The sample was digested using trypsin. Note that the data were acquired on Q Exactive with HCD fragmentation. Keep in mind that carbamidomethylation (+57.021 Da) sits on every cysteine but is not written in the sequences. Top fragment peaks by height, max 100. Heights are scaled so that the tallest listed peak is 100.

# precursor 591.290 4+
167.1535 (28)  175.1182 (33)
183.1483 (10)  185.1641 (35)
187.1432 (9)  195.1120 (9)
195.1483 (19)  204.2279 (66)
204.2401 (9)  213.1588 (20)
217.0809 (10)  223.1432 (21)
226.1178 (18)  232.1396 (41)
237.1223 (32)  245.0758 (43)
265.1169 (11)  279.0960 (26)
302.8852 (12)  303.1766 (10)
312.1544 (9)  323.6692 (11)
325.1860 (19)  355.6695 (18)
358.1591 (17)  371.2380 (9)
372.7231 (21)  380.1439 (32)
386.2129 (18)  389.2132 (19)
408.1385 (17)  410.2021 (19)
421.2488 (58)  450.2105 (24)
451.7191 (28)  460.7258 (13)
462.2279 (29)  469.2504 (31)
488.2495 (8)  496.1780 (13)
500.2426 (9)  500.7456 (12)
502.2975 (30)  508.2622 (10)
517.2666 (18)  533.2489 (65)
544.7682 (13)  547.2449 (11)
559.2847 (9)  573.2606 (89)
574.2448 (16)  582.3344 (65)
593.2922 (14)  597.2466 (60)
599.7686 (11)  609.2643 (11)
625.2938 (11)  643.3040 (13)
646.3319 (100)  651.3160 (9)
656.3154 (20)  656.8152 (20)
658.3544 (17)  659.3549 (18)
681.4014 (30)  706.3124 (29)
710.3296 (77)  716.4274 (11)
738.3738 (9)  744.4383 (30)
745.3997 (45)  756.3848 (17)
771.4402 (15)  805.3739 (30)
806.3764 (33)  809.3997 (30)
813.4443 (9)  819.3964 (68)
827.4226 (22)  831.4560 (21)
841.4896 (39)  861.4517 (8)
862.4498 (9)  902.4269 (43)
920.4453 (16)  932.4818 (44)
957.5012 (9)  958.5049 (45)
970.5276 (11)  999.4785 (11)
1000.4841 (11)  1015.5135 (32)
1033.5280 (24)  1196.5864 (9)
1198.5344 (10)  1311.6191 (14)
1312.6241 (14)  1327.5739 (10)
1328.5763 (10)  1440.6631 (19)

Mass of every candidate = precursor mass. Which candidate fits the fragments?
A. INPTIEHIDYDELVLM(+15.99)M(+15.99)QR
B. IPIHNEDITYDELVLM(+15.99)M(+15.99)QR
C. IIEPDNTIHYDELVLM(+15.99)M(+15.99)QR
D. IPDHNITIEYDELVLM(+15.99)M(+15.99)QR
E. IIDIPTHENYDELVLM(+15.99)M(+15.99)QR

Option B. Ion matches (b and y): 14 for A, 16 for B, 13 for C, 13 for D and 13 for E.

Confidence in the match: 0.99
Explained peaks: 175.1182 [y_1+], 303.1766 [y_2+], 450.2105 [y_3+], 597.2466 [y_4+], 710.3296 [y_5+], 355.6695 [y_5++], 809.3997 [y_6+], 819.3964 [b_7+], 410.2021 [b_7++], 932.4818 [b_8+], 1033.5280 [b_9+], 517.2666 [b_9++], 1196.5864 [b_10+], 1311.6191 [b_11+], 656.3154 [b_11++], 1440.6631 [b_12+], 386.2129 [y_3-CH4SO+], 533.2489 [y_4-CH4SO+], 646.3319 [y_5-CH4SO+], 323.6692 [y_5-CH4SO++], 745.3997 [y_6-CH4SO+], 1015.5135 [b_9-H2O+], 508.2622 [b_9-H2O++], 183.1483 [a_2+], 358.1591 [internal EDI], 380.1439 [internal TYD], 408.1385 [internal YDE], 496.1780 [internal HNED], 706.3124 [internal PIHNED], 656.8152 [b_11++ isotope], 1312.6241 [b_11+ isotope]